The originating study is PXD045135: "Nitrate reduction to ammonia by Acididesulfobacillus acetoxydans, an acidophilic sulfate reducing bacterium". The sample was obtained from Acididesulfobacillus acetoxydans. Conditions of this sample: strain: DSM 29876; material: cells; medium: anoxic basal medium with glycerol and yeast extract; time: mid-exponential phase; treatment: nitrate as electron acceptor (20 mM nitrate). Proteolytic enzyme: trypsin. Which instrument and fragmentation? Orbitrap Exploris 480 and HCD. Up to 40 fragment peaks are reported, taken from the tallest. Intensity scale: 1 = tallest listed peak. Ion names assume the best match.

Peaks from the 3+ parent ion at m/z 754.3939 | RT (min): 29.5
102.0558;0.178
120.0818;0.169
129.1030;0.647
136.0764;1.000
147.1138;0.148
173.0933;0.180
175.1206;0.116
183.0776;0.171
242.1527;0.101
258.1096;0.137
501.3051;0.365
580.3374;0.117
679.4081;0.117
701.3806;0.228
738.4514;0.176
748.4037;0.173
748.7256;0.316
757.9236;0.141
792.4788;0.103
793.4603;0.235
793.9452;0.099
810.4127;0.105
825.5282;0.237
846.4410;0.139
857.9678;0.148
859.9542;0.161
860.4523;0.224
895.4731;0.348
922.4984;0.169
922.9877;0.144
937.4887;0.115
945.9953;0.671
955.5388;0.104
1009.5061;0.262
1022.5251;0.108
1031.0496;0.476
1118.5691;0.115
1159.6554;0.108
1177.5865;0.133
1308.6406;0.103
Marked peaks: 792.4788 is y(6), 955.5388 is y(7) +Y, 810.4127 is y(12)^2, 859.9542 is y(13)^2 +V, 895.4731 is y(14)^2 +A, 945.9953 is y(15)^2 +T, 1031.0496 is y(17)^2 +GL, 258.1096 is b(3) +EAG, 937.4887 is y(15)-NH3^2, 1022.5251 is y(17)-NH3^2, 183.0776 is b(2)-H2O, 102.0558 is a(1), 173.0933 is a(2), 748.7256 is precursor-NH3^3, 242.1527 is internal AGL, 136.0764 is imm(Y), 860.4523 is y(13)^2 13C
Hits:
1) EAGLTAVERDTYYNVIKRY | 0.90
Modifications: none | Formula: C101H157N27O32 | Monoisotopic mass: 2260.1488 Da | Source protein: Aminodeoxyfutalosine synthase (mqnE, A0A8S0XBF4) | Location: 344-362 | Organism: Acididesulfobacillus acetoxydans | Measured neutral mass: 2260.160 Da